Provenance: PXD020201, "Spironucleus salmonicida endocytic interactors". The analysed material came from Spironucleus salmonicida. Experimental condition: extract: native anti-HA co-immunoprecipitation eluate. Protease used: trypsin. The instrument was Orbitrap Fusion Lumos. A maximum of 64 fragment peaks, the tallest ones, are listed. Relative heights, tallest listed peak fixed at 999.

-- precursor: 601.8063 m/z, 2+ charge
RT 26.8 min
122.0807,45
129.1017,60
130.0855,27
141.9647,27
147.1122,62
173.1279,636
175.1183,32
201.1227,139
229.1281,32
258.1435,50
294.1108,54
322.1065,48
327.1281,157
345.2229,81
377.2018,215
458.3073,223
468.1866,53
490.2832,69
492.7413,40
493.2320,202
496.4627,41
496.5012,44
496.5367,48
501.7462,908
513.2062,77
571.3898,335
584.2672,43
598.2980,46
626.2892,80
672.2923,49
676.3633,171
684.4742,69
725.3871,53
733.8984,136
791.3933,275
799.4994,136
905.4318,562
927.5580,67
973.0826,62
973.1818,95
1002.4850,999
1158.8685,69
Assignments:
129.1017  y1-H2O
130.0855  y1-NH3
147.1122  y1
173.1279  a2
201.1227  b2
258.1435  y2-H2O
327.1281  PND internal
377.2018  y3
490.2832  y4
492.7413  y8-H2O²⁺
493.2320  y8-NH3²⁺
501.7462  y8²⁺
513.2062  PNDW internal
626.2892  PNDWL internal
676.3633  y5
791.3933  y6
905.4318  y7
1002.4850  y8
Sequences that fit:
* SIPNDWLTEK (prob. 0.99)
PTMs: none
Chemical formula: C54H83N13O18
Calculated mass: 1201.5979 Da
Precursor error: +0.1 ppm
Explained intensity: 71%
Bonds covered: 7 of 9
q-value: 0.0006
Protein: Dynein heavy chain (SS50377_17131, V6LF91)